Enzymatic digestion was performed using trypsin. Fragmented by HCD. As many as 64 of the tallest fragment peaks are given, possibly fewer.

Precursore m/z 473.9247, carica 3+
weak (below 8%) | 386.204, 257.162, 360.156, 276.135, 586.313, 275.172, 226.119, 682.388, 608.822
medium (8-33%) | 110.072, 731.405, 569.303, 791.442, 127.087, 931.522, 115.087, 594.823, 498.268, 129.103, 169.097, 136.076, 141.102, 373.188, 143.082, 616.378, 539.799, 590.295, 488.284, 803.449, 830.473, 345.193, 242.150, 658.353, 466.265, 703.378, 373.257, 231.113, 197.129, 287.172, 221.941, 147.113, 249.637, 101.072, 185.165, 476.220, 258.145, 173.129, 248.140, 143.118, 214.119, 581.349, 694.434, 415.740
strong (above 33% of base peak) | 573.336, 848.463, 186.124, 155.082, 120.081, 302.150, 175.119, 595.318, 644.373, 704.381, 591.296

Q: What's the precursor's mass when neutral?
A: By the relation M = (m/z − 1.00728) × 3, M is 1418.752 Da.

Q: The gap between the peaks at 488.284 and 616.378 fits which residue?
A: The gap equals 128.094 and corresponds to lysine (K), which has a residue mass of 128.095.

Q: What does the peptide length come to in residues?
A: The peptide is 12 residues long.

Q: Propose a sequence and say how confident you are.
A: NVQFTVDKDVVR 0.99

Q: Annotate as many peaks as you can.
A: immonium Q 101.072, immonium F 120.081, y1+ 175.119, a2+ 186.124, b2+ 214.119, y2-NH3+ 257.162, y3+ 373.257, y7++ 415.740, y8++ 466.265, y4+ 488.284, y9++ 539.799, b5+ 590.295, y10-H2O++ 594.823, y10-NH3++ 595.318, y5+ 616.378, y6+ 731.405, y7+ 830.473, y8+ 931.522

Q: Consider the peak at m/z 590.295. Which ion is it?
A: m/z 590.295 is labelled b5+, which refers to the first 5 residues (NVQFT), charge 1+.

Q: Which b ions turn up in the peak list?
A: b2 and b5.

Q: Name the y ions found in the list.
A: y1, y3, y4, y5, y6, y7, y8 and y9.

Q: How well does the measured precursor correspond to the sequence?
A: Taking 473.9245 as the calculated m/z, the error equals +0.3 ppm.